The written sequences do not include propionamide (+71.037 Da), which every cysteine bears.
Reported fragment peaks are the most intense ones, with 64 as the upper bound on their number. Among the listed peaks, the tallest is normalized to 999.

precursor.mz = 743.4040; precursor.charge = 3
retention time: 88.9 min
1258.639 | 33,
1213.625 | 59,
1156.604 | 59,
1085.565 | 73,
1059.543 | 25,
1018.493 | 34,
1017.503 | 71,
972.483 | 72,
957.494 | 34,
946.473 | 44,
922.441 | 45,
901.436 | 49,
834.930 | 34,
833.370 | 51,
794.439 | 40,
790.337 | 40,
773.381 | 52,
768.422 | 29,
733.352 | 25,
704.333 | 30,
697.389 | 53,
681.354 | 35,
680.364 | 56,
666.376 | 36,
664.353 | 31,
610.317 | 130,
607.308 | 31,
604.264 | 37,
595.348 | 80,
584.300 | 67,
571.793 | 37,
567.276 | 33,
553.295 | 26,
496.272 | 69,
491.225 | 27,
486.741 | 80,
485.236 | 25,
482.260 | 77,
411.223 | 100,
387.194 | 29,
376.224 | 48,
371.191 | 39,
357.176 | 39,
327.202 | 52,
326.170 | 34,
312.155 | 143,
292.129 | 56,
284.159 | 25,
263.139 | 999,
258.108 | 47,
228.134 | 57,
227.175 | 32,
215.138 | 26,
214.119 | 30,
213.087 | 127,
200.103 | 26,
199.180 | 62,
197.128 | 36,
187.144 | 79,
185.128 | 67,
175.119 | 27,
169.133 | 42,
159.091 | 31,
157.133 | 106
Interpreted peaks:
- y2, 263.139
- y3, 376.224
- b2, 185.128
- b5, 496.272
- b6, 595.348
- b7, 666.376
- b8, 794.439
- b9, 957.494
- b10, 1085.565
- b11, 1156.604
- a2, 157.133
- int(GAE), 258.108
- int(PDV), 312.155
- int(LPD), 326.170
- int(LNV), 327.202
- int(ELN), 357.176
- int(LGAE), 371.191
- int(PDVV), 411.223
- int(PDVVA), 482.260
- int(AQYQ), 491.225
- int(PDVVAQ), 610.317
Peptide: ALPDVVAQYQALGAELNVLPF (prob. 98%)
Elemental formula: C104H162N24O30 | Mass error: +0.6 ppm | Bonds covered: 10 of 20 | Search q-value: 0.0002 | Precursor neutral mass: 2227.190 Da | Order not fixed by the main ion series: A1-L2, P3-V5, L12-V18, P20-F21

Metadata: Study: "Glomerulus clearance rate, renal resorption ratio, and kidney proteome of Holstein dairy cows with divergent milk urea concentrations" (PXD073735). The specimen is from Bos taurus. Experimental condition: strain: German Holstein; material: kidney cortex and medulla; medium: total mixed ration, 15% crude protein. The protease used was trypsin. Mass spectrometer: Q Exactive HF.